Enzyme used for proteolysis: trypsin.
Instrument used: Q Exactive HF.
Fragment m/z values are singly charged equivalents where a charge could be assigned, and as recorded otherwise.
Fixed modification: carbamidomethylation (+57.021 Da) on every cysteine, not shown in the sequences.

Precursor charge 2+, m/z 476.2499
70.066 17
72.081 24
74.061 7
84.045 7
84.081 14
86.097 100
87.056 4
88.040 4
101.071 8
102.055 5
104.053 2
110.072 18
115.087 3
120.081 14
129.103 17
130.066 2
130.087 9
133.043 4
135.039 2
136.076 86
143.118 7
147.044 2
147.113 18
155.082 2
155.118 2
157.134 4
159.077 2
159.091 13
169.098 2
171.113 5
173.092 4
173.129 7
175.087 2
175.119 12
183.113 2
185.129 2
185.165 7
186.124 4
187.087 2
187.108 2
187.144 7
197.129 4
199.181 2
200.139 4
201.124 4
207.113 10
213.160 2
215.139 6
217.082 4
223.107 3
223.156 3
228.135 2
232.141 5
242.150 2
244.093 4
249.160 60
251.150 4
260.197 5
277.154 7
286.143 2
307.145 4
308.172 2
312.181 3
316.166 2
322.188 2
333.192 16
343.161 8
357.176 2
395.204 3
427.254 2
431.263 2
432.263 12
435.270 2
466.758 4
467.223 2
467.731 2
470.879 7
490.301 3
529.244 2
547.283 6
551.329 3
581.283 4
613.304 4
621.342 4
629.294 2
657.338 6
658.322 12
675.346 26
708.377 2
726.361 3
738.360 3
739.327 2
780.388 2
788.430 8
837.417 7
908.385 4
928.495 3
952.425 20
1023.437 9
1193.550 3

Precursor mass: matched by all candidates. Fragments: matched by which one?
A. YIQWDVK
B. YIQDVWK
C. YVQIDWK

YIQDVWK, option B. b and y ions that find a matching peak: 5 for A, 7 for B and 3 for C.

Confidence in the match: firm, 99%
Peak annotations:
- 72.081: imm(V)
- 84.045: imm(Q-NH3)
- 84.081: imm(K-NH3)
- 86.097: imm(L/I)
- 88.040: imm(D)
- 101.071: imm(Q)
- 129.103: y1-H2O
- 130.087: y1-NH3
- 136.076: imm(Y)
- 147.113: y1
- 159.091: imm(W)
- 242.150: int IQ
- 244.093: int QD
- 249.160: a2
- 277.154: b2
- 316.166: y2-NH3
- 333.192: y2
- 343.161: int QDV
- 357.176: int IQD
- 432.263: y3
- 529.244: int QDVW
- 547.283: y4
- 657.338: y5-H2O
- 658.322: y5-NH3
- 675.346: y5
- 788.430: y6